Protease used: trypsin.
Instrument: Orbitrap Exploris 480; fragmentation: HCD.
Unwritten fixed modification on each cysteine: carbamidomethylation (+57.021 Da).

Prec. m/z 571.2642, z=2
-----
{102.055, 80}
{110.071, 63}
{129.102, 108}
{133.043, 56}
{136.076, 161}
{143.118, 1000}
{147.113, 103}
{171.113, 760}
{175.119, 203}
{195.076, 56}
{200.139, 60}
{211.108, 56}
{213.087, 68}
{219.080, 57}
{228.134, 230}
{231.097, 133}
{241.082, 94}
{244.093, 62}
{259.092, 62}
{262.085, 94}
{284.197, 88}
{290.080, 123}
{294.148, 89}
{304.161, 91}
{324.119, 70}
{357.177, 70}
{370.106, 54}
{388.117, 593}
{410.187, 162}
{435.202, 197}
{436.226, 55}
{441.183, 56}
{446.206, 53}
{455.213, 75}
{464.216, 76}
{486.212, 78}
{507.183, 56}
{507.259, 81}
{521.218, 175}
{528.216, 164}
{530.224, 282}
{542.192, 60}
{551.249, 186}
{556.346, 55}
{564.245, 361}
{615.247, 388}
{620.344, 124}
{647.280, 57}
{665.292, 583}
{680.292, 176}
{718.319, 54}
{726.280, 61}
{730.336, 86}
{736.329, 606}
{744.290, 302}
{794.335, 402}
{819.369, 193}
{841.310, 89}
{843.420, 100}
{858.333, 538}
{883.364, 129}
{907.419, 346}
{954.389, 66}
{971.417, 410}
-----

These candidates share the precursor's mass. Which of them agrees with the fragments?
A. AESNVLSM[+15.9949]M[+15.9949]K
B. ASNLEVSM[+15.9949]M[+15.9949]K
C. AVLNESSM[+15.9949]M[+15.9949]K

Option: C; peptide: AVLNESSM[+15.9949]M[+15.9949]K.

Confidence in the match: firm, 99%
Ions assigned: 102.055 = imm(E), 129.102 = y1-18, 143.118 = a2, 147.113 = y1, 171.113 = b2, 284.197 = b3, 294.148 = y2, 357.177 = internal LNE, 441.183 = y3, 464.216 = y4-64, 486.212 = y8^2, 528.216 = y4, 551.249 = y5-64, 615.247 = y5, 680.292 = y6-64, 726.280 = y6-18, 744.290 = y6, 794.335 = y7-64, 841.310 = y7-17, 858.333 = y7, 907.419 = y8-64, 954.389 = y8-17, 971.417 = y8